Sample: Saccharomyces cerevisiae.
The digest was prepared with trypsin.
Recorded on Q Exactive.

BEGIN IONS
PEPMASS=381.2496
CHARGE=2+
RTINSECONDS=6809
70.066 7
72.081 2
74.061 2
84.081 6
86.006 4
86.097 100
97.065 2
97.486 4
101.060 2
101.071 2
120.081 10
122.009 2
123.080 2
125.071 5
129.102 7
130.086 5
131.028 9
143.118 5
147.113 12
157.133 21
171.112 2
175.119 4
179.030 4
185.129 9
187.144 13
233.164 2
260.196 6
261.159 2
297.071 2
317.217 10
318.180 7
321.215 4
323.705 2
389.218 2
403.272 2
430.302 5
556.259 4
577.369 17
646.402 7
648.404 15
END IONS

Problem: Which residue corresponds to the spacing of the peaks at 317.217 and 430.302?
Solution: Spacing 113.085 -> leucine or isoleucine (L/I), residue mass 113.084.

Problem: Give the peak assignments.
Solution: y1 +K at 147.113, y2 +I at 260.196, y3 +G at 317.217, y4 +L at 430.302, y5 +F at 577.369, y6 +A at 648.404, b2 +LA at 185.129, y1-H2O at 129.102, y1-NH3 at 130.086, a2 at 157.133, internal-LG-CO at 143.118, internal-LG at 171.112, internal-FL-CO at 233.164, internal-FL at 261.159, internal-FLG at 318.180, internal-AFLG at 389.218, K-NH3 immonium at 84.081, L/I immonium at 86.097, F immonium at 120.081

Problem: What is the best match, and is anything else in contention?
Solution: LAFLGIK
Estimated confidence: very strong

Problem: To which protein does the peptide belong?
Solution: Pre-mRNA-splicing helicase BRR2 (BRR2, P32639), residues 578 to 584.

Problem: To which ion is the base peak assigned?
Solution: Ion L/I immonium is the peak at m/z 86.097: the immonium ion of leucine or isoleucine.

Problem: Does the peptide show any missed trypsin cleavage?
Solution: No missed cleavages.